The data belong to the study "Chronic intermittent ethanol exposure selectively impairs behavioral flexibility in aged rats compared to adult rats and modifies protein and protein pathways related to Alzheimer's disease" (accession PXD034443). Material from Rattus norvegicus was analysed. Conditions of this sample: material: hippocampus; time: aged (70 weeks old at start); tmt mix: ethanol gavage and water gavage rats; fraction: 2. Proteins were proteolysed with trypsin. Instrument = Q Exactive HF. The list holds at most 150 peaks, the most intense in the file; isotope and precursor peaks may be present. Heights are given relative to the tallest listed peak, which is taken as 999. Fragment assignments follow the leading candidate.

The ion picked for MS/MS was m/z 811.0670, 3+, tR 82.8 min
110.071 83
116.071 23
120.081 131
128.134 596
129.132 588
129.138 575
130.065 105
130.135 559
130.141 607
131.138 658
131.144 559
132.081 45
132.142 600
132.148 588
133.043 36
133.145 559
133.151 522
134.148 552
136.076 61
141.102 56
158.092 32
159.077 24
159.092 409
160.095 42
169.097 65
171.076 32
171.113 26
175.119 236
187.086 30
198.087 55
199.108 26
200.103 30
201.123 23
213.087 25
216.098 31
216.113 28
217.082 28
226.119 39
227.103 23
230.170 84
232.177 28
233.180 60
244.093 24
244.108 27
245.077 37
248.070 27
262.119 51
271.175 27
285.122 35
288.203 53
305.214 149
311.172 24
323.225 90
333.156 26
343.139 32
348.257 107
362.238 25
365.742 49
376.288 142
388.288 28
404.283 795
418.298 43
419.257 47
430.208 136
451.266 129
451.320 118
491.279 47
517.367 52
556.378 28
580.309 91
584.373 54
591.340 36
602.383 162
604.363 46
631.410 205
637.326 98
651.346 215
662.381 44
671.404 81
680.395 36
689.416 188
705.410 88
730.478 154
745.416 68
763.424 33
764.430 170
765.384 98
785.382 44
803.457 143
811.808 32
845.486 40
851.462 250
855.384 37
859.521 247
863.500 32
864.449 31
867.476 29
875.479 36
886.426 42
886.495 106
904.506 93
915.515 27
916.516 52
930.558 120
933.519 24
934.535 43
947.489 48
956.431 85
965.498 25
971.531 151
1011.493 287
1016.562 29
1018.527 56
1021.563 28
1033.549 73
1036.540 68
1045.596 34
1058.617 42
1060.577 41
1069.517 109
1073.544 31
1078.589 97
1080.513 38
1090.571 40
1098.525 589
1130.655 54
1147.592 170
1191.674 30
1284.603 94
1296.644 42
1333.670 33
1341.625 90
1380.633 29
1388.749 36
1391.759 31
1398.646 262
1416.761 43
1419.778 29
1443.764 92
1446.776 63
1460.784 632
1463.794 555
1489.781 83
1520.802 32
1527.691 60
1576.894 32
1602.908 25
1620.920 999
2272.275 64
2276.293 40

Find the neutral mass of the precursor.
It comes to 2430.179 Da, via (m/z − 1.00728) × 3.

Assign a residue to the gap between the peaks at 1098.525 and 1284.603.
The step is 186.078; tryptophan (W) has residue mass 186.079 and matches it.

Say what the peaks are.
tag reporter = 128.134, tag reporter = 129.132, tag reporter = 129.138, tag reporter = 130.135, tag reporter = 130.141, tag reporter = 131.138, tag reporter = 131.144, tag reporter = 132.142, tag reporter = 132.148, immonium C(cam) = 133.043, tag reporter = 133.145, tag reporter = 133.151, tag reporter = 134.148, immonium Y = 136.076, y1-NH3 = 158.092, immonium W = 159.092, immonium W+i = 160.095, internal-PT-CO = 171.113, y1 = 175.119, internal-NT-H2O = 198.087, internal-PT = 199.108, internal-SL = 201.123, internal-NT = 216.098, internal-GW-CO = 216.113, internal-EGG = 244.093, internal-GW = 244.108, internal-SC(+57.02) = 248.070, y2-NH3 = 271.175, y2 = 288.203, whole tag = 305.214, a1 = 376.288, b1 = 404.283, y3 = 451.266, y4 = 580.309, b3-H2O = 584.373, b3 = 602.383, y5 = 651.346, b4-H2O = 671.404, b4 = 689.416, y6 = 764.430, b5 = 803.457, y7 = 851.462, b6-H2O = 886.495, b6 = 904.506, y8 = 1011.493, b7 = 1033.549, b8-NH3 = 1073.544, y9-H2O = 1080.513, b8 = 1090.571, y9 = 1098.525, b9 = 1147.592, y10 = 1284.603, b10 = 1333.670, y11 = 1341.625, y12-H2O = 1380.633, y12 = 1398.646, y13 = 1527.691

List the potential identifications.
#1 (+304.21)-VPTSNTEGGWSC(+57.02)SLAEYIR, 0.99

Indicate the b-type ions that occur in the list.
b1, b3, b4, b5, b6, b7, b8, b9 and b10.

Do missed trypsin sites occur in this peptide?
Zero.